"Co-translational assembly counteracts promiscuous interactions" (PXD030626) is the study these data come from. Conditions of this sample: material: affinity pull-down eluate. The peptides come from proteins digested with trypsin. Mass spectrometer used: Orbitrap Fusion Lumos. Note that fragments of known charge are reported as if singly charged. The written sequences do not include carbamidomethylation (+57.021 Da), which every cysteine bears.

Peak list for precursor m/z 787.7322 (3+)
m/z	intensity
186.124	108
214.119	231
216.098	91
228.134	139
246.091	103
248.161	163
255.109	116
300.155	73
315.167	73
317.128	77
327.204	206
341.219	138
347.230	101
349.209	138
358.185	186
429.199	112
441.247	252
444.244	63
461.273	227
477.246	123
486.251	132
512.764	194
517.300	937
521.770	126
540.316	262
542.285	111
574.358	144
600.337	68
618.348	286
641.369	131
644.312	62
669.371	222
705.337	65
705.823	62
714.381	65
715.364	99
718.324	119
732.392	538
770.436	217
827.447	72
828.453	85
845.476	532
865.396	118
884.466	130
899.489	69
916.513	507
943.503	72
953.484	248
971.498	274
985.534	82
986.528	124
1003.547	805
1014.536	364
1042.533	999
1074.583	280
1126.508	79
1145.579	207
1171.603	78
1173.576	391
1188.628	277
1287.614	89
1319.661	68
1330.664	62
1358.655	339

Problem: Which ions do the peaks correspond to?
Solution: y2 = 248.161 | y3 = 349.209 | y5 = 517.300 | y6 = 618.348 | y7 = 732.392 | y8 = 845.476 | y9 = 916.513 | y10 = 1003.547 | y11 = 1074.583 | y12 = 1188.628 | y13 = 1319.661 | b3 = 358.185 | b6 = 669.371 | b8 = 827.447 | b9 = 884.466 | b10 = 971.498 | b10^2 = 486.251 | b11 = 1042.533 | b11^2 = 521.770 | b12 = 1173.576 | b13 = 1287.614 | b13^2 = 644.312 | b14 = 1358.655 | y6-H2O = 600.337 | y7-H2O = 714.381 | y7-NH3 = 715.364 | y8-NH3 = 828.453 | y9-NH3 = 899.489 | y10-H2O = 985.534 | y10-NH3 = 986.528 | y12-NH3 = 1171.603 | b10-H2O = 953.484 | b10-H2O^2 = 477.246 | b11-H2O^2 = 512.764 | a10 = 943.503 | a11 = 1014.536 | a12 = 1145.579 | a14 = 1330.664 | internal-NT = 216.098 | internal-LN = 228.134 | internal-MN = 246.091 | internal-AMN = 317.128

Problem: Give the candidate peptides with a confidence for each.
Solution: SNRPTITGGSAMNASALNTPATTK
ID confidence: 99%
Not ruled out: -

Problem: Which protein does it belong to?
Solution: SAGA complex/transcription factor TFIID complex subunit TAF12 (TAF12, Q03761), residues 380 to 403.

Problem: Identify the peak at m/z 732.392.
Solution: It is y7 at m/z 732.392: the last 7 residues (NTPATTK), charge 1+.